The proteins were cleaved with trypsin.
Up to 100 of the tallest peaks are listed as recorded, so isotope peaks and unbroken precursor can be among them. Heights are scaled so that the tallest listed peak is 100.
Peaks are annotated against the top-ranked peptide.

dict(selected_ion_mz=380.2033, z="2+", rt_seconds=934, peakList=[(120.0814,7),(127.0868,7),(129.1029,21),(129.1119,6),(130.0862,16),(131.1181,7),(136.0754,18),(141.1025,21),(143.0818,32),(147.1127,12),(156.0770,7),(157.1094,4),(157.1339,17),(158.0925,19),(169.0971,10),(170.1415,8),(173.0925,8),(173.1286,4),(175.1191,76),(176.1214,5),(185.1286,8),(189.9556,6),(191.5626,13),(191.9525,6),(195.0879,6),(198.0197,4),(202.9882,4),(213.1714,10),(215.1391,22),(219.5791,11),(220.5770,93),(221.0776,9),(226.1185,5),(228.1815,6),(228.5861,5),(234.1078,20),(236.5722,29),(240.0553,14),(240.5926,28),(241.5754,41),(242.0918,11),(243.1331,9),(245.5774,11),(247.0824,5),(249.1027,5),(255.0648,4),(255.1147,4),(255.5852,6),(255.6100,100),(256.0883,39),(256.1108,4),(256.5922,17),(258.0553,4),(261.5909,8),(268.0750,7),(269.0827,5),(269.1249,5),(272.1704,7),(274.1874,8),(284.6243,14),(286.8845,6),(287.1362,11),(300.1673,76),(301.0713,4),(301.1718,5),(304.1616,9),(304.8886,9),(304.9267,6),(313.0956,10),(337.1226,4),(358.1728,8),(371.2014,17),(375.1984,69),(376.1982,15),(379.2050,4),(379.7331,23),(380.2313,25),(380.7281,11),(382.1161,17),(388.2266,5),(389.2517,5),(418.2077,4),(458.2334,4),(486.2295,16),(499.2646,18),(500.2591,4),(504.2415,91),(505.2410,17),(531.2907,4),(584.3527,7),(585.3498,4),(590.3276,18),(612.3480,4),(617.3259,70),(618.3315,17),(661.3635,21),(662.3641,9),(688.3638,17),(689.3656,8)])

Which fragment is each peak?
y1 at 175.1191 | y2 at 304.1616 | y3 at 375.1984 | y4 at 504.2415 | y5 at 617.3259 | y6 at 688.3638 | b2 at 143.0818 | y1-H2O at 157.1094 | y1-NH3 at 158.0925 | y2-NH3 at 287.1362 | y3-NH3 at 358.1728 | y4-H2O at 486.2295 | p-H2O²⁺ at 371.2014 | immonium R at 129.1119 | y1 M+1 at 176.1214 | y3 M+1 at 376.1982 | y4 M+1 at 505.2410 | y5 M+1 at 618.3315 | y6 M+1 at 689.3656

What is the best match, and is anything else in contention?
AALEAER (confidence 0.99)

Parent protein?
dynamin GTPase (PTSG_06130, F2UC13, Salpingoeca rosetta), residues 223 to 229; number of other genes with the same peptide: 2.

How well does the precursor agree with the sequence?
Taking 380.2034 as the calculated m/z, the error equals -0.3 ppm.